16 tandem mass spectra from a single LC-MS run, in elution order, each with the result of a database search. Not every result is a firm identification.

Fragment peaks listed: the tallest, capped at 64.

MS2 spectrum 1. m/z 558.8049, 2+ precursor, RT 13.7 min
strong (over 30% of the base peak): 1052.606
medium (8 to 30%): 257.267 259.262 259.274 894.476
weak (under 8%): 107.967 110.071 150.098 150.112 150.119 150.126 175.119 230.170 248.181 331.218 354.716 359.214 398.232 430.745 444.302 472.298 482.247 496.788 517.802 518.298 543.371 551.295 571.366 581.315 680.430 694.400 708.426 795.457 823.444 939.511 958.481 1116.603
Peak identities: {"y(1)": 175.12, "b(1)": 359.21, "b(2)": 472.30, "b(3)": 571.37, "b(4)": 708.43, "b(4)++": 354.72, "b(5)": 795.46, "b(5)++": 398.23, "y(4)-CH4SO": 482.25, "y(5)-CH4SO": 581.32, "y(6)-CH4SO": 694.40, "a(1)": 331.22, "a(2)": 444.30, "a(3)": 543.37, "a(4)": 680.43, "precursor": 1116.60, "imm H": 110.07, "tag ion": 230.17}
Possible sequences:
- (+229.16)-EIVHSM(+15.99)R | secure, 99%
Modifications: a TMT 6/10/11-plex tag on the N-terminus and oxidation on M6 | Calculated monoisotopic mass: 1115.5960 Da | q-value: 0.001 | Protein match: Protein CotJC (cotJC, Q45538)

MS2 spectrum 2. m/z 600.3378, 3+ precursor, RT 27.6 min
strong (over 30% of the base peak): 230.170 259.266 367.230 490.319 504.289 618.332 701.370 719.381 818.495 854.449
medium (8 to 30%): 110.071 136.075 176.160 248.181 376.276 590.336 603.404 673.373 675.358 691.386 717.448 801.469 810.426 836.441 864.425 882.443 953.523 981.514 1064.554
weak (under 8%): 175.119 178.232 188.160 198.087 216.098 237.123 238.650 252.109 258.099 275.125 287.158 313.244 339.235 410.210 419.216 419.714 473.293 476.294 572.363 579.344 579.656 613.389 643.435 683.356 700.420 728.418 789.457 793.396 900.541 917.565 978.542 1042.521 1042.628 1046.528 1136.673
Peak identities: {"y(1)": 376.28, "y(2)": 490.32, "y(3)": 603.40, "y(4)": 717.45, "y(5)": 818.50, "y(6)": 917.57, "b(1)": 367.23, "b(2)": 504.29, "b(3)": 618.33, "b(4)": 719.38, "b(5)": 882.44, "b(6)": 981.51, "y(2)-NH3": 473.29, "y(4)-NH3": 700.42, "y(5)-NH3": 801.47, "y(6)-NH3": 900.54, "b(4)-H2O": 701.37, "b(5)-H2O": 864.43, "b(7)-H2O": 1064.55, "a(1)": 339.24, "a(2)": 476.29, "a(3)": 590.34, "a(4)": 691.39, "a(5)": 854.45, "a(6)": 953.52, "internal-NT-H2O": 198.09, "internal-NT": 216.10, "internal-HN": 252.11, "imm H": 110.07, "imm Y": 136.08, "tag ion": 230.17}
Possible sequences:
- (+229.16)-HHNTYVTNLNK(+229.16) | secure, 99%
Modifications: a TMT 6/10/11-plex tag on the N-terminus and a TMT 6/10/11-plex tag on K11 | Calculated monoisotopic mass: 1797.9892 Da | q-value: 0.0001 | Protein match: Superoxide dismutase [Mn] (sodA, P54375)

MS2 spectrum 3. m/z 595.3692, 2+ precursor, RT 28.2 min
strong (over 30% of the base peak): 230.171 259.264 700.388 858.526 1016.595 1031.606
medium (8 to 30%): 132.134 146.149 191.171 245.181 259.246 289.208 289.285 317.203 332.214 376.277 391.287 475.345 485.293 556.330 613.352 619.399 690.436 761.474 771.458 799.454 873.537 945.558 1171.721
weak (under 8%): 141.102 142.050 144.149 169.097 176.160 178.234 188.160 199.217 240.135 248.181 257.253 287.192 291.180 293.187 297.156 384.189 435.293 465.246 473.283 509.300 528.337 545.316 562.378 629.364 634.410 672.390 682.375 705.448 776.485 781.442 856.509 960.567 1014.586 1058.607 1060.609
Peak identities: {"y(1)": 376.28, "y(6)": 873.54, "b(1)": 317.20, "y(6)-NH3": 856.51, "a(1)": 289.21, "tag ion": 230.17}
Possible sequences:
- (+229.16)-SNAALQK(+229.16) | outside chance, 35%

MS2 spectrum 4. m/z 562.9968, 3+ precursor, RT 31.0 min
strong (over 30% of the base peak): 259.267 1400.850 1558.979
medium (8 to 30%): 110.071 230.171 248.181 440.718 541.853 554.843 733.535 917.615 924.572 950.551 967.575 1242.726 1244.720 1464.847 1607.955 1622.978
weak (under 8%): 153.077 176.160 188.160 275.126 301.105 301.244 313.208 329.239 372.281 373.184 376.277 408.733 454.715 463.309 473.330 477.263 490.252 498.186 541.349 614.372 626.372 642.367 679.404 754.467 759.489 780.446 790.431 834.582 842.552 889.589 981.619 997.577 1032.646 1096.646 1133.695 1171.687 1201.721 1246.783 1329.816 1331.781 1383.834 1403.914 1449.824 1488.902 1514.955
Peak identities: {"y(1)": 376.28, "y(2)": 733.54, "y(3)": 834.58, "y(4)": 981.62, "y(5)": 1096.65, "y(4)-CH4SO": 917.62, "y(5)-CH4SO": 1032.65, "y(6)-CH4SO": 1133.70, "y(7)-CH4SO": 1246.78, "b(4)-CH4SO": 642.37, "tag ion": 230.17}
Possible sequences:
- (+229.16)-M(+15.99)LTDM(+15.99)TK(+229.16)K(+229.16) | probable, 90%
Modifications: a TMT 6/10/11-plex tag on the N-terminus, oxidation on M1, oxidation on M5, a TMT 6/10/11-plex tag on K7 and a TMT 6/10/11-plex tag on K8 | Calculated monoisotopic mass: 1685.9665 Da | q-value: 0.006 | Protein match: Aerobic glycerol-3-phosphate dehydrogenase (glpD, P18158)

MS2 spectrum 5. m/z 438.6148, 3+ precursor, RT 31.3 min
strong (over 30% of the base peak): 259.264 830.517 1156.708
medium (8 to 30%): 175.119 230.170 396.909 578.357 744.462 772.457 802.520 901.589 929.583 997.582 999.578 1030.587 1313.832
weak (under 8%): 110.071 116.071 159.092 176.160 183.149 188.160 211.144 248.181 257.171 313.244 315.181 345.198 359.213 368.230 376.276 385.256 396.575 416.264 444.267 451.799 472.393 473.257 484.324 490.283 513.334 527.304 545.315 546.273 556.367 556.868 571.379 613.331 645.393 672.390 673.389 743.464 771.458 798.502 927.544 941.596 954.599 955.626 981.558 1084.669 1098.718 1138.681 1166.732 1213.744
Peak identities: {"y(1)": 175.12, "y(3)": 385.26, "y(4)": 484.32, "y(6)": 955.63, "b(1)": 359.21, "b(2)": 473.26, "b(3)": 830.52, "b(4)": 929.58, "y(3)-NH3": 368.23, "a(3)": 802.52, "a(4)": 901.59, "precursor": 1313.83, "internal-NK(+229.16)V": 571.38, "tag ion": 230.17}
Possible sequences:
- (+229.16)-ENK(+229.16)VPLR | probable, 95%
Modifications: a TMT 6/10/11-plex tag on the N-terminus and a TMT 6/10/11-plex tag on K3 | Calculated monoisotopic mass: 1312.8233 Da | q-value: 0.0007 | Protein match: Uncharacterized FAD-linked oxidoreductase YvdP (yvdP, O06997)

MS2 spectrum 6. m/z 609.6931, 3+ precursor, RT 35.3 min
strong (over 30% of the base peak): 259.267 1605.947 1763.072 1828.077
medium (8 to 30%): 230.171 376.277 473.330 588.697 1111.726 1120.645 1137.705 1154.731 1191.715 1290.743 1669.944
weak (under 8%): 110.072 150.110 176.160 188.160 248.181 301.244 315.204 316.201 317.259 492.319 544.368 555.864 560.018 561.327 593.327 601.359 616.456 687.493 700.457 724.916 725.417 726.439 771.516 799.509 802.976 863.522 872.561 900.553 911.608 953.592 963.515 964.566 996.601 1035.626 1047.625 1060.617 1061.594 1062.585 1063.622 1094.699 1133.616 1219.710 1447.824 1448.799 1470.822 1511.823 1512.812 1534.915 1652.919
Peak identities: {"y(1)": 376.28, "y(2)": 473.33, "y(3)": 544.37, "y(5)": 700.46, "b(4)": 964.57, "b(3)-CH4SO": 799.51, "b(4)-CH4SO": 900.55, "b(5)-CH4SO": 1063.62, "b(6)-CH4SO": 1120.65, "b(7)-CH4SO": 1219.71, "b(8)-CH4SO": 1290.74, "tag ion": 230.17}
Possible sequences:
- (+229.16)-M(+15.99)K(+229.16)ETYGVAPK(+229.16) | probable, 90%
Modifications: a TMT 6/10/11-plex tag on the N-terminus, oxidation on M1, a TMT 6/10/11-plex tag on K2 and a TMT 6/10/11-plex tag on K10 | Calculated monoisotopic mass: 1826.0580 Da | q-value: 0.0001 | Protein match: Uncharacterized UDP-glucosyltransferase YdhE (ydhE, O05496)

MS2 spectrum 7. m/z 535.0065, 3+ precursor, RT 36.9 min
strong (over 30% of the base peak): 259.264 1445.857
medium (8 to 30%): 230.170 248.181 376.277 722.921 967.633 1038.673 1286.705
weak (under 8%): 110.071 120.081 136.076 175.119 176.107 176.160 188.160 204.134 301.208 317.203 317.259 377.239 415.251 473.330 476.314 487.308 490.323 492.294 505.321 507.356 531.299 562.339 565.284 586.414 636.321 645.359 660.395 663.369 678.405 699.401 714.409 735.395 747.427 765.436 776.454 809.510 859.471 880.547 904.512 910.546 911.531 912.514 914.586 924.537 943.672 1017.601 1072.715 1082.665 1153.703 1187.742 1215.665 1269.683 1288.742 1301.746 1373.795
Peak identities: {"y(1)": 376.28, "y(3)": 586.41, "y(4)": 943.67, "y(5)": 1072.72, "y(6)": 1187.74, "b(1)": 317.20, "b(3)": 531.30, "b(5)": 1017.60, "tag ion": 230.17}
Possible sequences:
- (+229.16)-SVDEK(+229.16)PIK(+229.16) | probable, 90%
Modifications: a TMT 6/10/11-plex tag on the N-terminus, a TMT 6/10/11-plex tag on K5 and a TMT 6/10/11-plex tag on K8 | Calculated monoisotopic mass: 1601.9961 Da | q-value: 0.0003 | Protein match: Glycine betaine transport ATP-binding protein OpuAA (opuAA, P46920)

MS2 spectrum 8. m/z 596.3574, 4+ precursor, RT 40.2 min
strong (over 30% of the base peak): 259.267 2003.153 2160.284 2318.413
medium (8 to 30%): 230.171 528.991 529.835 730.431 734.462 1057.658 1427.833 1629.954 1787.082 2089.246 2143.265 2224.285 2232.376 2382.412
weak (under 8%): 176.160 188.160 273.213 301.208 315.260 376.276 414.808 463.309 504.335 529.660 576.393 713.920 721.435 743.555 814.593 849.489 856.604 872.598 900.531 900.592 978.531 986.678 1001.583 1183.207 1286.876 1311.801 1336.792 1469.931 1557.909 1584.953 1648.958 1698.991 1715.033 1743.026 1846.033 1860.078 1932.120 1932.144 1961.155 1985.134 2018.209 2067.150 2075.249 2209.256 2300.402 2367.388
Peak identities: {"y(1)": 376.28, "y(2)": 463.31, "y(3)": 576.39, "y(5)": 734.46, "y(6)": 849.49, "y(7)": 978.53, "b(1)": 301.21, "b(4)": 900.59, "b(8)": 1648.96, "y(12)-CH4SO": 2018.21, "b(7)-CH4SO": 1469.93, "b(8)-CH4SO": 1584.95, "b(10)-CH4SO": 1743.03, "a(1)": 273.21, "a(3)": 743.56, "a(4)": 872.60, "precursor": 2382.41, "tag ion": 230.17}
Possible sequences:
- (+229.16)-ALK(+229.16)EM(+15.99)K(+229.16)EDGTLSK(+229.16) | probable, 90%
Modifications: a TMT 6/10/11-plex tag on the N-terminus, a TMT 6/10/11-plex tag on K3, oxidation on M5, a TMT 6/10/11-plex tag on K6 and a TMT 6/10/11-plex tag on K13 | Calculated monoisotopic mass: 2381.4011 Da | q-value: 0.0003 | Protein match: L-cystine-binding protein TcyA (tcyA, P42199)

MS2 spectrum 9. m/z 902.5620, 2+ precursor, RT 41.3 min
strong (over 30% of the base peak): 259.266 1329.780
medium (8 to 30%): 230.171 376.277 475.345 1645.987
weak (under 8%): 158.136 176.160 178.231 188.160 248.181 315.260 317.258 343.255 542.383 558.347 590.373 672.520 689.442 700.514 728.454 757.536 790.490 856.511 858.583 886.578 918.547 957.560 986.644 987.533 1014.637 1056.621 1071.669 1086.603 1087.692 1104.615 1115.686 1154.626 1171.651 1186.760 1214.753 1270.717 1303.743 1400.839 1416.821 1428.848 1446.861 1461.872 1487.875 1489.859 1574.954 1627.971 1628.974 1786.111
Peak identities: {"y(1)": 376.28, "y(2)": 475.35, "y(3)": 590.37, "y(4)": 689.44, "y(5)": 790.49, "y(6)": 918.55, "y(8)": 1104.62, "y(9)": 1461.87, "b(1)": 343.26, "b(2)": 700.51, "b(3)": 757.54, "b(4)": 886.58, "b(5)": 1014.64, "b(6)": 1115.69, "b(6)++": 558.35, "b(7)": 1214.75, "b(8)": 1329.78, "b(9)": 1428.85, "y(8)-H2O": 1086.60, "a(1)": 315.26, "a(2)": 672.52, "a(4)": 858.58, "a(5)": 986.64, "a(6)": 1087.69, "a(7)": 1186.76, "tag ion": 230.17}
Possible sequences:
- (+229.16)-IK(+229.16)GEQTVDVK(+229.16) | secure, 99%
Modifications: a TMT 6/10/11-plex tag on the N-terminus, a TMT 6/10/11-plex tag on K2 and a TMT 6/10/11-plex tag on K10 | Calculated monoisotopic mass: 1803.1074 Da | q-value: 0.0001 | Protein match: Putative efflux system component YhbJ (yhbJ, O31593)

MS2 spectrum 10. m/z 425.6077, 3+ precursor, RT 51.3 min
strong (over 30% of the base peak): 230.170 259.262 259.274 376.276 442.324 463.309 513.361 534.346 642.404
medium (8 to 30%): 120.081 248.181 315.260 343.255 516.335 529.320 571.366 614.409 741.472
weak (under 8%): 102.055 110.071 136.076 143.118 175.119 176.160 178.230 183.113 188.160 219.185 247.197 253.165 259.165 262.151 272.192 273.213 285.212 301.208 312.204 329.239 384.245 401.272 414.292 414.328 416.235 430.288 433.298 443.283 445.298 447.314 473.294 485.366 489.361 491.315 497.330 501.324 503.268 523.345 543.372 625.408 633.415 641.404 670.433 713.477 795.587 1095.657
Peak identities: {"y(1)": 376.28, "y(2)": 463.31, "y(3)": 534.35, "y(4)": 633.42, "b(1)": 343.26, "b(2)": 442.32, "b(3)": 513.36, "b(4)": 642.40, "b(5)": 741.47, "y(2)-H2O": 445.30, "y(3)-H2O": 516.34, "y(3)-NH3++": 259.17, "a(1)": 315.26, "a(2)": 414.33, "a(3)": 485.37, "a(4)": 614.41, "a(5)": 713.48, "imm E": 102.06, "tag ion": 230.17}
Possible sequences:
- (+229.16)-LVAEVASK(+229.16) | secure, 99%
Modifications: a TMT 6/10/11-plex tag on the N-terminus and a TMT 6/10/11-plex tag on K8 | Calculated monoisotopic mass: 1273.8011 Da | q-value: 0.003 | Protein match: Chaperonin GroEL (groEL, P28598)

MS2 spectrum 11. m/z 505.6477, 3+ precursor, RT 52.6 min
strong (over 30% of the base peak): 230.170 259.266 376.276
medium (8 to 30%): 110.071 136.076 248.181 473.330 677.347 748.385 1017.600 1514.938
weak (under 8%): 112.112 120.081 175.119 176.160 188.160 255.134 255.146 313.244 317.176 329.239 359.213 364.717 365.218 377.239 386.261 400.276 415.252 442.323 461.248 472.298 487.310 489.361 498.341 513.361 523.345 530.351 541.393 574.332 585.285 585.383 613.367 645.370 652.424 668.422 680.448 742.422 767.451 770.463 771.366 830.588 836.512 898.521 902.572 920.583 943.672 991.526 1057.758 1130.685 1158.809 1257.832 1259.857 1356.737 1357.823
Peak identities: {"y(1)": 175.12, "y(4)": 498.34, "y(5)": 613.37, "b(4)": 902.57, "b(5)": 1017.60, "b(6)": 1130.69, "y(2)-NH3": 255.15, "precursor": 1514.94, "tag ion": 230.17}
Possible sequences:
- (+229.16)-K(+229.16)LSDDLLPR | probable, 90%
Modifications: a TMT 6/10/11-plex tag on the N-terminus and a TMT 6/10/11-plex tag on K1 | Calculated monoisotopic mass: 1513.9234 Da | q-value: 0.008 | Protein match: Sulfite reductase [NADPH] hemoprotein beta-component (cysI, O32213)

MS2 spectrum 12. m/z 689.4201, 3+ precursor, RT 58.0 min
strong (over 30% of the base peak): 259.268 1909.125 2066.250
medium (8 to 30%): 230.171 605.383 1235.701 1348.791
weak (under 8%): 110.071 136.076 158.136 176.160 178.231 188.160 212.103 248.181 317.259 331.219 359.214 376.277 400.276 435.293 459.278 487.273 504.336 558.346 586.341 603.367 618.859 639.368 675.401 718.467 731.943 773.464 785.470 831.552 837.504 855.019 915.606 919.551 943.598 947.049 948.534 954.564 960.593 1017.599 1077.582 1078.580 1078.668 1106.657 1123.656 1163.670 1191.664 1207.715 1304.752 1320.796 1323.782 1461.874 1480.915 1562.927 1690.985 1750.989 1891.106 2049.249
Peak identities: {"y(1)": 376.28, "y(2)": 504.34, "y(3)": 605.38, "y(4)": 718.47, "y(5)": 831.55, "y(6)": 960.59, "y(7)": 1123.66, "y(8)": 1480.92, "b(1)": 359.21, "b(2)": 487.27, "b(3)": 586.34, "b(4)": 943.60, "b(5)": 1106.66, "b(6)": 1235.70, "b(7)": 1348.79, "b(8)": 1461.87, "b(9)": 1562.93, "b(10)": 1690.99, "a(1)": 331.22, "a(2)": 459.28, "a(3)": 558.35, "a(4)": 915.61, "a(5)": 1078.67, "a(6)": 1207.72, "a(7)": 1320.80, "precursor": 2066.25, "imm Y": 136.08, "tag ion": 230.17}
Possible sequences:
- (+229.16)-EQVK(+229.16)YELLTQK(+229.16) | secure, 99%
Modifications: a TMT 6/10/11-plex tag on the N-terminus, a TMT 6/10/11-plex tag on K4 and a TMT 6/10/11-plex tag on K11 | Calculated monoisotopic mass: 2065.2392 Da | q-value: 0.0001 | Protein match: Foldase protein PrsA (prsA, P24327)

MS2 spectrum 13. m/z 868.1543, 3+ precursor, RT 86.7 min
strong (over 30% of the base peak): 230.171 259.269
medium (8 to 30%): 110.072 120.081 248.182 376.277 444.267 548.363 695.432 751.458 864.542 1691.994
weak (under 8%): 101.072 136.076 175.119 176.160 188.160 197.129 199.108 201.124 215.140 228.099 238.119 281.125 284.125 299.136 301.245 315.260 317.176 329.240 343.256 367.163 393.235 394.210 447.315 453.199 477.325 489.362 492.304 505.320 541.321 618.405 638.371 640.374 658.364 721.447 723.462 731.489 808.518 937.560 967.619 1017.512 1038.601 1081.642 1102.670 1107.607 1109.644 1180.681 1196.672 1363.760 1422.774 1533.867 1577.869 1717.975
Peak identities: {"y(1)": 376.28, "y(2)": 477.33, "y(3)": 548.36, "y(4)": 695.43, "y(5)": 808.52, "y(6)": 937.56, "y(7)": 1038.60, "y(9)": 1196.67, "y(11)": 1422.77, "b(1)": 329.24, "b(2)": 444.27, "b(3)": 541.32, "b(4)": 638.37, "b(5)": 751.46, "b(6)": 864.54, "b(9)": 1109.64, "b(10)": 1180.68, "a(1)": 301.25, "a(5)": 723.46, "internal-PEG": 284.13, "imm F": 120.08, "tag ion": 230.17}
Possible sequences:
- (+229.16)-VDPPILTGSAPEGTTELFATK(+229.16) | secure, 99%
Modifications: a TMT 6/10/11-plex tag on the N-terminus and a TMT 6/10/11-plex tag on K21 | Calculated monoisotopic mass: 2601.4307 Da | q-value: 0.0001 | Protein match: Asparagine--tRNA ligase (asnS, P39772)

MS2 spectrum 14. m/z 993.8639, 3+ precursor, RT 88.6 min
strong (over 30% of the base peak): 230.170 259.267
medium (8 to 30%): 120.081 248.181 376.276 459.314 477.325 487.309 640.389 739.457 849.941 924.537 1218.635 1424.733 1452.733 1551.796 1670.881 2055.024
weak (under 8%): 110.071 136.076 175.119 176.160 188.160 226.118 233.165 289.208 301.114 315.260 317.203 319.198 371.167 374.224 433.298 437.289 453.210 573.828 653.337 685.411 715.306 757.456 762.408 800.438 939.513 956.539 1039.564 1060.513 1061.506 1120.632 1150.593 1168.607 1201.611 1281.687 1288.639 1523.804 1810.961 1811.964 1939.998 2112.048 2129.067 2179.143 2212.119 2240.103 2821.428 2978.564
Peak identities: {"y(1)": 376.28, "y(2)": 477.33, "y(3)": 640.39, "y(4)": 739.46, "y(6)": 924.54, "y(7)": 1039.56, "y(8)": 1168.61, "y(9)": 1281.69, "b(1)": 317.20, "b(2)": 374.22, "b(3)": 487.31, "b(5)": 685.41, "b(6)": 800.44, "b(7)": 956.54, "b(9)": 1218.64, "b(10)++": 653.34, "b(11)": 1452.73, "b(12)": 1551.80, "b(13)++": 849.94, "b(14)": 1811.96, "y(8)-H2O": 1150.59, "b(7)-NH3": 939.51, "b(9)-NH3": 1201.61, "b(10)-NH3": 1288.64, "a(1)": 289.21, "a(3)": 459.31, "a(11)": 1424.73, "a(12)": 1523.80, "internal-DGQ": 301.11, "imm F": 120.08, "imm Y": 136.08, "tag ion": 230.17}
Possible sequences:
- (+229.16)-SGLPTDRFDSFVFIEDGQVYTK(+229.16) | probable, 90%
Modifications: a TMT 6/10/11-plex tag on the N-terminus and a TMT 6/10/11-plex tag on K22 | Calculated monoisotopic mass: 2978.5431 Da | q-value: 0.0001 | Protein match: Uncharacterized protein YuxK (yuxK, P40761)

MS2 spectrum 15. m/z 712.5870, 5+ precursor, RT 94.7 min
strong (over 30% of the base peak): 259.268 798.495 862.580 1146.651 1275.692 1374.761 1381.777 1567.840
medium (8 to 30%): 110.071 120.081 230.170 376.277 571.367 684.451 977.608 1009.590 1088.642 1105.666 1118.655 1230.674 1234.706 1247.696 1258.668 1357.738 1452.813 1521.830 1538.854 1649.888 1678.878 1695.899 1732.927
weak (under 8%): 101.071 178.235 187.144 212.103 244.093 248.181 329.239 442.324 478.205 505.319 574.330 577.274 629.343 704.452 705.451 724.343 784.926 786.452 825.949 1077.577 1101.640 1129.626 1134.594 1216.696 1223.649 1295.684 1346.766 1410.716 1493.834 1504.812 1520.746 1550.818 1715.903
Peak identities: {"y(1)": 376.28, "y(2)": 505.32, "y(3)": 862.58, "y(4)": 977.61, "y(5)": 1105.67, "y(6)": 1234.71, "y(7)": 1381.78, "y(8)": 1452.81, "y(9)": 1567.84, "y(10)": 1695.90, "b(1)": 329.24, "b(2)": 442.32, "b(3)": 571.37, "b(4)": 684.45, "b(5)": 798.50, "b(7)": 1009.59, "b(8)": 1146.65, "b(9)": 1275.69, "b(10)": 1374.76, "b(11)": 1521.83, "b(12)": 1649.89, "y(5)-NH3": 1088.64, "y(6)-H2O": 1216.70, "y(9)-NH3": 1550.82, "y(10)-NH3": 1678.88, "b(8)-NH3": 1129.63, "b(9)-NH3": 1258.67, "b(9)-H2O++": 629.34, "b(10)-NH3": 1357.74, "b(11)-NH3": 1504.81, "b(13)-H2O": 1732.93, "a(8)": 1118.66, "a(9)": 1247.70, "a(10)": 1346.77, "a(11)": 1493.83, "internal-NP": 212.10, "internal-QD": 244.09, "internal-PNHE": 478.21, "internal-PNHEV": 577.27, "internal-PNHEVF": 724.34, "imm Q": 101.07, "imm H": 110.07, "imm F": 120.08, "tag ion": 230.17}
Possible sequences:
- (+229.16)-VLEINPNHEVFQTLQDAFEQDK(+229.16)EK(+229.16) | secure, 99%
Modifications: a TMT 6/10/11-plex tag on the N-terminus, a TMT 6/10/11-plex tag on K22 and a TMT 6/10/11-plex tag on K24 | Calculated monoisotopic mass: 3557.8974 Da | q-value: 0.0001 | Protein match: Chaperone protein HtpG (htpG, P46208)

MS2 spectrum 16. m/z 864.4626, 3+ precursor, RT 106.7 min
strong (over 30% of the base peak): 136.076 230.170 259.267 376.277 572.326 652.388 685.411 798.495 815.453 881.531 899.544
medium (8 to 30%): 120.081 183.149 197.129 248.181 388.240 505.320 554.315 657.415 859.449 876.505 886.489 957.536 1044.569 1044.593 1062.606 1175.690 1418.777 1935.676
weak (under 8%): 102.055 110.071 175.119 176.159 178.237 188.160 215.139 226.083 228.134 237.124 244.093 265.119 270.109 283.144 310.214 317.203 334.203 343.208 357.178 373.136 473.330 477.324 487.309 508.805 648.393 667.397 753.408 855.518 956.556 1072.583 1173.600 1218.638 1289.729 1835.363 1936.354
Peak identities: {"y(1)": 376.28, "y(2)": 505.32, "y(3)": 652.39, "y(4)": 815.45, "y(5)": 886.49, "y(6)": 957.54, "y(8)": 1173.60, "b(1)": 317.20, "b(2)": 388.24, "b(4)": 572.33, "b(5)": 685.41, "b(6)": 798.50, "b(7)": 899.54, "b(8)": 1062.61, "b(9)": 1175.69, "b(10)": 1289.73, "b(11)": 1418.78, "y(2)-H2O": 487.31, "b(4)-H2O": 554.32, "b(5)-H2O": 667.40, "b(7)-H2O": 881.53, "b(8)-H2O": 1044.59, "a(5)": 657.42, "internal-LT-H2O": 197.13, "internal-LT": 215.14, "internal-NE-H2O": 226.08, "internal-LN": 228.13, "internal-TY-CO": 237.12, "internal-NE": 244.09, "internal-TY": 265.12, "internal-LNE": 357.18, "internal-NEE": 373.14, "imm E": 102.06, "imm F": 120.08, "imm Y": 136.08, "tag ion": 230.17}
Possible sequences:
- (+229.16)-SAPSILTYLNEESAAYFEK(+229.16) | secure, 99%
Modifications: a TMT 6/10/11-plex tag on the N-terminus and a TMT 6/10/11-plex tag on K19 | Calculated monoisotopic mass: 2590.3572 Da | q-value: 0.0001 | Protein match: Histidine--tRNA ligase (hisS, O32039)

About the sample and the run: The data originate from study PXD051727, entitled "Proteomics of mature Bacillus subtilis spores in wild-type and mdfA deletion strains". organism=Bacillus subtilis PY79. Conditions of this sample: strain: PY79; material: mature spores; extract: high pH reversed-phase peptide fraction; fraction: 5. The peptides result from digestion with trypsin. The instrument in this experiment was Orbitrap Fusion.